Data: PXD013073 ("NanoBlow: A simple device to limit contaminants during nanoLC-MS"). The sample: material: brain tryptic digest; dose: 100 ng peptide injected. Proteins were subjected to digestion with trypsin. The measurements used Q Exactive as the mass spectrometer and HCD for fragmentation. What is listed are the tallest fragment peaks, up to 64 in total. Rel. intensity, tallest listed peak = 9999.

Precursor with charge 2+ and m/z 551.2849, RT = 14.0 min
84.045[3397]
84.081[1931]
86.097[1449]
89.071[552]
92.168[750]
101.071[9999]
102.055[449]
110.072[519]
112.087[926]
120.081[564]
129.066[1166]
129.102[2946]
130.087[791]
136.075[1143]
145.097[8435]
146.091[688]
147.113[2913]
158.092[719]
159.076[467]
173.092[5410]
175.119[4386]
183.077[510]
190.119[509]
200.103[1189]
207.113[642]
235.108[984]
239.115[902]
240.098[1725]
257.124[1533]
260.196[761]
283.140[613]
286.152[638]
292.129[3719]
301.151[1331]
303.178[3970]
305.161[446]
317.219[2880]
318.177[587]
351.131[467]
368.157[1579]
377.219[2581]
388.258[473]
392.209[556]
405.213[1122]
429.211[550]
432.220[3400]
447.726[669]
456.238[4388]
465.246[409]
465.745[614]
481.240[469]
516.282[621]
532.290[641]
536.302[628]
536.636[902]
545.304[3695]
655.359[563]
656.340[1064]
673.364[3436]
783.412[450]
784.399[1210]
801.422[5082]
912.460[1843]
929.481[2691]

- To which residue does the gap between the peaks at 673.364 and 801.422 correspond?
  The match is glutamine (Q): gap 128.058, residue mass 128.059.

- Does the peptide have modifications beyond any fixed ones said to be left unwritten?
  No.

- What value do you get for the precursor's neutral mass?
  1100.555 Da, from (m/z − 1.00728) × 2.

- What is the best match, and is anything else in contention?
  - TAQQQLEQR, 0.99

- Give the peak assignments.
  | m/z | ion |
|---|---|
| 175.12 | y1 +R |
| 303.18 | y2 +Q |
| 432.22 | y3 +E |
| 545.30 | y4 +L |
| 673.36 | y5 +Q |
| 801.42 | y6 +Q |
| 929.48 | y7 +Q |
| 465.25 | y7^2 |
| 173.09 | b2 +TA |
| 301.15 | b3 +Q |
| 429.21 | b4 +Q |
| 158.09 | y1-NH3 |
| 286.15 | y2-NH3 |
| 655.36 | y5-H2O |
| 656.34 | y5-NH3 |
| 783.41 | y6-H2O |
| 784.40 | y6-NH3 |
| 392.21 | y6-H2O^2 |
| 912.46 | y7-NH3 |
| 456.24 | y7-H2O^2 |
| 283.14 | b3-H2O |
| 145.10 | a2 |
| 200.10 | internal AQ |
| 257.12 | internal QQ |
| 84.05 | immonium E-H2O |
| 86.10 | immonium L/I |
| 101.07 | immonium Q |
| 102.06 | immonium E |
| 112.09 | immonium R-NH3 |

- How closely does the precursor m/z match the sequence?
  Using the theoretical m/z of 551.2860, one obtains an error of -2.0 ppm.